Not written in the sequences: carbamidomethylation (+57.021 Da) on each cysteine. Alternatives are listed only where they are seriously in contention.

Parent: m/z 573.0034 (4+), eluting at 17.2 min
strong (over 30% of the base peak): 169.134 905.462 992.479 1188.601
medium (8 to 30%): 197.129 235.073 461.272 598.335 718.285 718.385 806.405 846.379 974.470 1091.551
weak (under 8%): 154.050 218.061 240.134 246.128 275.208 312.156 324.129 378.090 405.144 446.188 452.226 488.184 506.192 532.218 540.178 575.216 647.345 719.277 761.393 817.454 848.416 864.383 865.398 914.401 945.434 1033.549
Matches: {"SM(+15.99)STTSCGCLPVSGSYHGEKK": 0.99}
Elemental formula: C92H149N27O35S3; Mass error: -1.2 ppm; Intensity explained: 65%; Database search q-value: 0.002; Specificity: one end was not made by the enzyme; Residues the ladder does not order: S1-M2, S3-L10, S13-G14, G18-E19
Matched peaks: 169.134 internal PV-CO, 197.129 internal PV, 218.061 internal CG, 235.073 b2, 275.208 y2, 324.129 internal HGE, 378.090 internal CGC, 405.144 b4-H2O, 452.226 internal HGEK, 461.272 y4, 506.192 b5-H2O, 598.335 y5, 761.393 y6, 848.416 y7, 974.470 y9-H2O, 992.479 y9, 1091.551 y10, 1188.601 y11

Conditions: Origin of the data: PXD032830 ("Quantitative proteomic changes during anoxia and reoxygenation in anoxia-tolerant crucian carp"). Tissue lysis, acetone precipitation, reduction and alkylation, trypsin digestion, ZipTip C18 cleanup; nano-LC on a 50 cm PepMap C18 column with a Q Exactive, data-dependent top-10 HCD, label-free quantification. Experimental condition: organism: Carassius carassius. The proteins were cleaved with trypsin. Instrument used: Q Exactive.